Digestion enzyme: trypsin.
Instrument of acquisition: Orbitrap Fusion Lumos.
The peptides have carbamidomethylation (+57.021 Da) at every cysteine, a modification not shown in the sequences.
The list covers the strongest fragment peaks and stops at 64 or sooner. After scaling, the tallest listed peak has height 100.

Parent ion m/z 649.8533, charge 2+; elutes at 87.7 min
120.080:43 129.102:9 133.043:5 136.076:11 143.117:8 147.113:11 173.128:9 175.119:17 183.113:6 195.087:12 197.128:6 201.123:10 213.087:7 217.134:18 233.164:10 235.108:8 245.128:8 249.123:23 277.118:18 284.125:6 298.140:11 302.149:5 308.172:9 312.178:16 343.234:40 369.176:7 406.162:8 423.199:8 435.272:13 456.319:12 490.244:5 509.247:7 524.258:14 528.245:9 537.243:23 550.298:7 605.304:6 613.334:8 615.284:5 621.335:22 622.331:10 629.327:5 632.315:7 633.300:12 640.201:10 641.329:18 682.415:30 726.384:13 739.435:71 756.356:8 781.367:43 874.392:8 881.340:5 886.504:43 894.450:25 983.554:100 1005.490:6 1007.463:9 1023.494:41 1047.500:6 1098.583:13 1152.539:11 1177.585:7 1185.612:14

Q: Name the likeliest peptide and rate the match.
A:
1) LSDPFGPELPVK - 99%

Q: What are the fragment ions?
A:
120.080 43 F immonium
129.102 9 y1-H2O
133.043 5 ?
136.076 11 ?
143.117 8 ?
147.113 11 y1
173.128 9 a2
175.119 17 ?
183.113 6 b2-H2O
195.087 12 ?
197.128 6 internal PV
201.123 10 b2
213.087 7 internal DP
217.134 18 internal PF-CO
233.164 10 ?
235.108 8 ?
245.128 8 internal PF
249.123 23 ?
277.118 18 ?
284.125 6 internal GPE
298.140 11 b3-H2O
302.149 5 internal PFG
308.172 9 ?
312.178 16 ?
343.234 40 y3
369.176 7 ?
406.162 8 ?
423.199 8 ?
435.272 13 ?
456.319 12 y4
490.244 5 ?
509.247 7 ?
524.258 14 ?
528.245 9 internal PFGPE
537.243 23 ?
550.298 7 ?
605.304 6 ?
613.334 8 ?
615.284 5 ?
621.335 22 ?
622.331 10 ?
629.327 5 ?
632.315 7 ?
633.300 12 ?
640.201 10 ?
641.329 18 internal PFGPEL
682.415 30 y6
726.384 13 ?
739.435 71 y7
756.356 8 ?
781.367 43 ?
874.392 8 ?
881.340 5 ?
886.504 43 y8
894.450 25 ?
983.554 100 y9
1005.490 6 ?
1007.463 9 ?
1023.494 41 ?
1047.500 6 ?
1098.583 13 y10
1152.539 11 ?
1177.585 7 ?
1185.612 14 y11

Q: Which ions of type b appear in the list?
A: b2.

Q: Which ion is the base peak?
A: The m/z 983.554 peak is y9, meaning the last 9 residues (PFGPELPVK), charge 1+.

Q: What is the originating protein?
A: aconitate hydratase (g.37025, A0A1B6G2I2, Cuerna arida), residues 297 to 308.

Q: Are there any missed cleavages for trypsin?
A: Count: 0.